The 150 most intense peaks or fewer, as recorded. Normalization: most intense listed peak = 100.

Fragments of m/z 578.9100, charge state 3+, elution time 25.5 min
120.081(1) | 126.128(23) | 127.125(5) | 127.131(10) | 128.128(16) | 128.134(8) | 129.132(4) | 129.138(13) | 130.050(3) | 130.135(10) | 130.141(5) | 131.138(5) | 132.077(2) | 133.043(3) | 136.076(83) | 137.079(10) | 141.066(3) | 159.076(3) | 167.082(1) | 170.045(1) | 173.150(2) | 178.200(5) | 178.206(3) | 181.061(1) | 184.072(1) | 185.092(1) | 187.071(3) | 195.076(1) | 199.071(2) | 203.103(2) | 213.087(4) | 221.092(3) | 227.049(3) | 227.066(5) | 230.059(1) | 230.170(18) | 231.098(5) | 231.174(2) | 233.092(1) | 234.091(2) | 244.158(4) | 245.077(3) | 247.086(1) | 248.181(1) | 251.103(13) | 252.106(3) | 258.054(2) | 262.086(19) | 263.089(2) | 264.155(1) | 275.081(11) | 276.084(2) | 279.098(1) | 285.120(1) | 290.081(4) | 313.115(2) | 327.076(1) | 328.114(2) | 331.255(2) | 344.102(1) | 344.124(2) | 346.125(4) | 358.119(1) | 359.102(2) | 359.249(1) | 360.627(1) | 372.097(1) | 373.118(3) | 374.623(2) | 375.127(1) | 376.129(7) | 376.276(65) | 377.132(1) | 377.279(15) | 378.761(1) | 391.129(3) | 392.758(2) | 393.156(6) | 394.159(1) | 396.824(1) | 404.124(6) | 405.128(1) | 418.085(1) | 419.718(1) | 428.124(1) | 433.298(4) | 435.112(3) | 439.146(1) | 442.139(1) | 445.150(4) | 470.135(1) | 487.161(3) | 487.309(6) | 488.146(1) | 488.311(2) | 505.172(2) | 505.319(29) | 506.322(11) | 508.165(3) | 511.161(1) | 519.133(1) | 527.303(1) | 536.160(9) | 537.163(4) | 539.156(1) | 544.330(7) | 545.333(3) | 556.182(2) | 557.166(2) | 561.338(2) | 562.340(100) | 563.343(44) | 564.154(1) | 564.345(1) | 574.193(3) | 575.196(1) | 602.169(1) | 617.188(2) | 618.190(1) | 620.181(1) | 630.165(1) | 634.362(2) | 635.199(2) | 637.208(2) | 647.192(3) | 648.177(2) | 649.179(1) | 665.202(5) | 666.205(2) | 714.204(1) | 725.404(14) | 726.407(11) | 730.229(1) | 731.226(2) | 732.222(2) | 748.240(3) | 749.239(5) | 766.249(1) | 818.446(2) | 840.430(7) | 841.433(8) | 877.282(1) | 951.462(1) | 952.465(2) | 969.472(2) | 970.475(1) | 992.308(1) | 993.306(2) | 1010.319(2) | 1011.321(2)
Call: TC(cam)NC(cam)ETEDYGEK(tmt) (99%)
Chemical formula: C66[13C]4H108N17[15N]O29S2
Precursor error: +0.4 ppm
Bonds covered: 10 of 11
Protein: Heterogeneous nuclear ribonucleoprotein U (Hnrnpu, Q8VEK3)
Position in protein: 364-375
Measured neutral mass: 1733.708 Da
Peak labels:
mz,ion
126.128,reporter ion
127.125,reporter ion
127.131,reporter ion
128.128,reporter ion
128.134,reporter ion
129.132,reporter ion
129.138,reporter ion
130.135,reporter ion
130.141,reporter ion
131.138,reporter ion
133.043,imm(C(cam))
136.076,imm(Y)
137.079,imm(Y) isotope
159.076,internal-GE-CO
187.071,internal-GE
203.103,internal-ET-CO
213.087,internal-ET-H2O
221.092,internal-YG
227.066,internal-ED-H2O
230.170,tag ion
231.098,internal-ET
231.174,tag ion isotope
234.091,a2
244.158,y2-H2O++
245.077,internal-ED
247.086,internal-C(cam)N-CO
251.103,internal-DY-CO
252.106,internal-DY-CO isotope
262.086,b2
263.089,b2 isotope
275.081,internal-C(cam)N
276.084,internal-C(cam)N isotope
279.098,internal-DY
290.081,internal-C(cam)E
328.114,internal-TED-H2O
346.125,internal-TED
358.119,b3-H2O
359.102,b3-NH3
359.249,y1-NH3
373.118,internal-C(cam)ET-H2O
376.129,b3
376.276,y1
377.132,b3 isotope
377.279,y1 isotope
391.129,internal-C(cam)ET
404.124,internal-NC(cam)E
405.128,internal-NC(cam)E isotope
435.112,internal-C(cam)NC(cam)
487.309,y2-H2O
488.311,y2-H2O isotope
505.172,internal-NC(cam)ET
505.319,y2
506.322,y2 isotope
508.165,a4
519.133,b4-NH3
536.160,b4
537.163,b4 isotope
544.330,y3-H2O
545.333,y3-H2O isotope
562.340,y3
563.343,y3 isotope
564.154,internal-C(cam)NC(cam)E
564.345,y3 2nd isotope
637.208,a5
647.192,b5-H2O
648.177,b5-NH3
649.179,b5-NH3 isotope
665.202,b5
666.205,b5 isotope
725.404,y4
726.407,y4 isotope
748.240,b6-H2O
766.249,b6
840.430,y5
877.282,b7-H2O
951.462,y6-H2O
969.472,y6
970.475,y6 isotope
992.308,b8-H2O
1010.319,b8

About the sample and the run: Organism: Mus musculus. Sample conditions: run type: fraction series; material: liver; genotype: Hlcs floxed; time: 24 h fasted; tmt mix: eGFP-injected control and iCre-injected Hlcs liver knockout; fraction: 9. The peptides come from proteins digested with trypsin. Tandem mass spectra were obtained on Orbitrap Fusion Lumos by means of HCD fragmentation.